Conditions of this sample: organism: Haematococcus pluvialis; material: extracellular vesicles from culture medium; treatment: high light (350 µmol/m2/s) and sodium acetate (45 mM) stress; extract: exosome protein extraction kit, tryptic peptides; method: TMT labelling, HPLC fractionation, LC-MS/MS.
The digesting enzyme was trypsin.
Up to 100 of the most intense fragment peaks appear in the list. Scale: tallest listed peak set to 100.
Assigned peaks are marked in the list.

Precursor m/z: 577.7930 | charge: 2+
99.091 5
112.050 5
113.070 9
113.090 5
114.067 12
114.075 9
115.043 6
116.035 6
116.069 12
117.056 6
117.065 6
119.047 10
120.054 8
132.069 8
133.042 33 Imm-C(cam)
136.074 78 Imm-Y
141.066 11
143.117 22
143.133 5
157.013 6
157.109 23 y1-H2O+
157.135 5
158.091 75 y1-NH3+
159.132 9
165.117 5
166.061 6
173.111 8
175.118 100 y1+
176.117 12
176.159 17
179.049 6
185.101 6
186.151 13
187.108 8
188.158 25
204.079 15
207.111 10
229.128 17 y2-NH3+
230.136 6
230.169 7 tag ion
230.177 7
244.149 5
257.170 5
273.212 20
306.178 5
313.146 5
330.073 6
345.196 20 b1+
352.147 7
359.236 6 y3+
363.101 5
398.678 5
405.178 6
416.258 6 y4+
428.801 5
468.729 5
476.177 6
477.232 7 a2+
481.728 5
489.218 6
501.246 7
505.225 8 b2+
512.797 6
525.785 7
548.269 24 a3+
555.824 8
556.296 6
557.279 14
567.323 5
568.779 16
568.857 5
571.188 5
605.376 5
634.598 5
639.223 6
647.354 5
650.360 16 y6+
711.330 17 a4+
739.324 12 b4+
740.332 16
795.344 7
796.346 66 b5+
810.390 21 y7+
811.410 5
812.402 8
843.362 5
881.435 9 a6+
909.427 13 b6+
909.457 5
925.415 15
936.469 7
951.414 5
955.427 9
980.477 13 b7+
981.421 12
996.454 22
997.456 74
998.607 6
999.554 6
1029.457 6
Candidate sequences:
1. (+229.16)-DC(+57.02)AYGLAR	0.98
Mods: a TMT 6/10/11-plex tag on the N-terminus and carbamidomethylation on C2; Precursor error: -3.3 ppm; Intensity explained: 45%; Bond coverage: 6 of 7; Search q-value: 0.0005; Order not shown by the fragments: A3-Y4